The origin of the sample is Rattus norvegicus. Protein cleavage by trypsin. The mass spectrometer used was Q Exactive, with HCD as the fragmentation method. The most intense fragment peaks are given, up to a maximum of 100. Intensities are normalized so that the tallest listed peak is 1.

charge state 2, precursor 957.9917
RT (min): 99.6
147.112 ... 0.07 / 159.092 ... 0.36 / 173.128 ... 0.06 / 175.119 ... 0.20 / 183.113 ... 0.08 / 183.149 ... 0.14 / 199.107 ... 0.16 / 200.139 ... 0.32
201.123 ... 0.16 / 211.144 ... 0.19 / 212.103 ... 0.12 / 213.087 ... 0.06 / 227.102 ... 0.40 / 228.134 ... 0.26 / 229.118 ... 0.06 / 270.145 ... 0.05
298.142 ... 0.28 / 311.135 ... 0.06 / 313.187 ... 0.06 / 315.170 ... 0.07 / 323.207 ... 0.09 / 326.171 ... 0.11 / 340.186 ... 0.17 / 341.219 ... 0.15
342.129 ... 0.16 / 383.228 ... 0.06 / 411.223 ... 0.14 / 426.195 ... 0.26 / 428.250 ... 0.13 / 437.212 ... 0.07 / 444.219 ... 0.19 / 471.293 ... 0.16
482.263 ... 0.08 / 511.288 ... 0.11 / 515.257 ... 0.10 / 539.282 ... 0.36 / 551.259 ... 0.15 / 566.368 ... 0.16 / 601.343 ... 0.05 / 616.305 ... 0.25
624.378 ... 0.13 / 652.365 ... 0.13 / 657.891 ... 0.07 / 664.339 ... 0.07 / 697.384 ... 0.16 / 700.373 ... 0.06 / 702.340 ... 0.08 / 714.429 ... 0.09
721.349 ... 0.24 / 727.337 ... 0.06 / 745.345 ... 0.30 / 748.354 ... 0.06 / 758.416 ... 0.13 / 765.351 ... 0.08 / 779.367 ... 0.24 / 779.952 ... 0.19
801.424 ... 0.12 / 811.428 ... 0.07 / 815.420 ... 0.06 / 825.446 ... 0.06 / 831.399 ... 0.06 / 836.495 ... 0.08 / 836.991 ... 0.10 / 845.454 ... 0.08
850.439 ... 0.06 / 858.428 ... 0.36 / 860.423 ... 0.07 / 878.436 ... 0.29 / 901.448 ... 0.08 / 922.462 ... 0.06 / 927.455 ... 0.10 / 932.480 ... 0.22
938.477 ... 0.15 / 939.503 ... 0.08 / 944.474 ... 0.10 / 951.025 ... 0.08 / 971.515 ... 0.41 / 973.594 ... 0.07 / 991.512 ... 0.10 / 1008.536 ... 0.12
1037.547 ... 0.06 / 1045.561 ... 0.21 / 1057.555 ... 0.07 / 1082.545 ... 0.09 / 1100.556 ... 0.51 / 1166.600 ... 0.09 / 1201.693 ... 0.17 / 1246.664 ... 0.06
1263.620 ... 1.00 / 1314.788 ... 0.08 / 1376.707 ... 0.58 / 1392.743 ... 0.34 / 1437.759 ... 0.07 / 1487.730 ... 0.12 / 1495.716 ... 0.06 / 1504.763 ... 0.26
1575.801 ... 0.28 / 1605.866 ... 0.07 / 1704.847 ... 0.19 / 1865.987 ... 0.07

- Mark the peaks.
  175.119 [y1], 444.219 [y4], 515.257 [y5], 616.305 [y6], 745.345 [y7], 858.428 [y8], 971.515 [y9], 1100.556 [y10], 1263.620 [y11], 1376.707 [y12], 1504.763 [y13], 1575.801 [y14], 1704.847 [y15], 901.448 [y16^2], 211.144 [b2], 340.186 [b3], 411.223 [b4], 539.282 [b5], 652.365 [b6], 944.474 [b8], 1057.555 [b9], 727.337 [y7-H2O], 1082.545 [y10-H2O], 1487.730 [y13-NH3], 183.149 [a2], 383.228 [a4], 511.288 [a5], 199.107 [int(PE-CO)], 213.087 [int(PD)], 227.102 [int(PE)], 298.142 [int(PEA)], 313.187 [int(AQL)], 426.195 [int(PEAQ)], 702.340 [int(PEAQLY)]

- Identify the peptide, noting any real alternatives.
  - LPEAQLYELLETAGPDR [high]
Looks chimeric with: NLISPDLGVVFLNVPENLKNPEPNIK (3+), giving 147.112 [y1], 228.134 [b2], 341.219 [b3], 428.250 [b4], 471.293 [y4], 697.384 [y6], 811.428 [y7], 1392.743 [y12], 1605.866 [y14]